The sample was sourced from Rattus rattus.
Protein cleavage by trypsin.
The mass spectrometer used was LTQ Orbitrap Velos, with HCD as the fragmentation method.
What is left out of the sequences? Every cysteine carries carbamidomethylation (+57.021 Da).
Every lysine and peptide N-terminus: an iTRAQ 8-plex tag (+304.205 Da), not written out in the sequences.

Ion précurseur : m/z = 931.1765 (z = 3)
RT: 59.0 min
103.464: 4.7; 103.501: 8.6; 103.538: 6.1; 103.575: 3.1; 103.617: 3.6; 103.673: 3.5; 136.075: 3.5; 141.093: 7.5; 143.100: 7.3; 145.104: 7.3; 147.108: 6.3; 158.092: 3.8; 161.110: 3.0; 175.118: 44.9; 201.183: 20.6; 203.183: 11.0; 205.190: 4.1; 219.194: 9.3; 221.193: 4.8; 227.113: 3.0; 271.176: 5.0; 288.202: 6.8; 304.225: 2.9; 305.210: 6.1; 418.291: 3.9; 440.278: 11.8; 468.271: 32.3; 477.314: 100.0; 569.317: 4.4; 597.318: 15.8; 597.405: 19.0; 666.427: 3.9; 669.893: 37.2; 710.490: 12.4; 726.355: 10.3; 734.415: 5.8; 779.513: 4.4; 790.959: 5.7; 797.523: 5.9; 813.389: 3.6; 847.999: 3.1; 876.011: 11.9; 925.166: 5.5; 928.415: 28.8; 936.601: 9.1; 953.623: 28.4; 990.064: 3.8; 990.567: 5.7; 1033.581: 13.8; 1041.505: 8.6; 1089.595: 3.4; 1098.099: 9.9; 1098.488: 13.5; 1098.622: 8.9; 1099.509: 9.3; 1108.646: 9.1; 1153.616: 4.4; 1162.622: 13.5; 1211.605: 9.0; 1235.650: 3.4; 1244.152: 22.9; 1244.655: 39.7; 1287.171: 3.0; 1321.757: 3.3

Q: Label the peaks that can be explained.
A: Imm-Y = 136.08, y1-NH3 = 158.09, y1 = 175.12, y2-NH3 = 271.18, y2 = 288.20, intact tag = 305.21, a1 = 440.28, b1 = 468.27, y8(2+) = 477.31, a2 = 569.32, b2 = 597.32, y5 = 597.41, y13(2+) = 669.89, y6 = 710.49, b3 = 726.36, y14(2+) = 734.42, y15(2+) = 790.96, b4 = 813.39, y17(2+) = 876.01, precursor-H2O(3+) = 925.17, b5 = 928.42, y8-NH3 = 936.60, y8 = 953.62, y19(2+) = 990.06, y19(2+)+i = 990.57, y20(2+) = 1033.58, b6 = 1041.51, y21-NH3(2+) = 1089.60, y10-NH3 = 1108.65, y22-H2O(2+) = 1153.62, y22(2+) = 1162.62, b8 = 1211.61, b21-NH3(2+) = 1244.15, b21-NH3(2+)+i = 1244.66, y13-NH3 = 1321.76

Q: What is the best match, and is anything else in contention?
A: YEESDLGLLEGGVGDSRLPLVLR (99%)

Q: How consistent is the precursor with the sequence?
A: theoretical_mz=931.1763; error=+0.2 ppm.

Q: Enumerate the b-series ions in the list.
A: b1, b2, b3, b4, b5, b6 and b8.